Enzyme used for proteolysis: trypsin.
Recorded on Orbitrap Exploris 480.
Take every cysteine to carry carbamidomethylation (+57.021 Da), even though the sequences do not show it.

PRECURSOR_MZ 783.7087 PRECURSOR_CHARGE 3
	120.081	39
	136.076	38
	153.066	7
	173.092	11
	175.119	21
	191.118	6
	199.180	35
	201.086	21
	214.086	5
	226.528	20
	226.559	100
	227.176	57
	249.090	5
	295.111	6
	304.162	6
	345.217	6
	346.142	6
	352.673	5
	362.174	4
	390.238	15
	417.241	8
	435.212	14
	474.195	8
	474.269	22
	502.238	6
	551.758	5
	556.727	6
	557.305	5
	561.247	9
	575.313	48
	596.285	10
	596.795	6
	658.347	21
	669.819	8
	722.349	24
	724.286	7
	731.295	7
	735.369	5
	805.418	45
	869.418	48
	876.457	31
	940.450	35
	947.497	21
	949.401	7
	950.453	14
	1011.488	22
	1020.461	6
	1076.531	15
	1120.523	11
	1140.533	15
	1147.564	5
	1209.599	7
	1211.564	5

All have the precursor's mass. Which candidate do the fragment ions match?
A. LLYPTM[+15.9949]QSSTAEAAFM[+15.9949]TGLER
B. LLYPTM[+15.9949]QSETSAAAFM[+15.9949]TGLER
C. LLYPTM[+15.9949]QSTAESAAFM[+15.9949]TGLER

A
Count the b and y ions that match: 17 for A, 14 for B and 14 for C.

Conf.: almost certain
Peaks accounted for: 175.119 -> y1, 304.162 -> y2, 417.241 -> y3, 474.269 -> y4, 575.313 -> y5, 722.349 -> y6, 869.418 -> y7, 435.212 -> y7^2, 940.450 -> y8, 1011.488 -> y9, 1140.533 -> y10, 1211.564 -> y11, 227.176 -> b2, 390.238 -> b3, 735.369 -> b6, 950.453 -> b8, 1209.599 -> b11, 557.305 -> y5-18, 658.347 -> y6-64, 352.673 -> y6-18^2, 805.418 -> y7-64, 876.457 -> y8-64, 947.497 -> y9-64, 1076.531 -> y10-64, 1147.564 -> y11-64, 1020.461 -> b9-17, 1120.523 -> b10-18, 199.180 -> a2, 173.092 -> TA internal, 201.086 -> AE internal, 249.090 -> TM[+15.9949] internal, 295.111 -> FM[+15.9949] internal, 346.142 -> PTM[+15.9949] internal, 120.081 -> imm. F, 136.076 -> imm. Y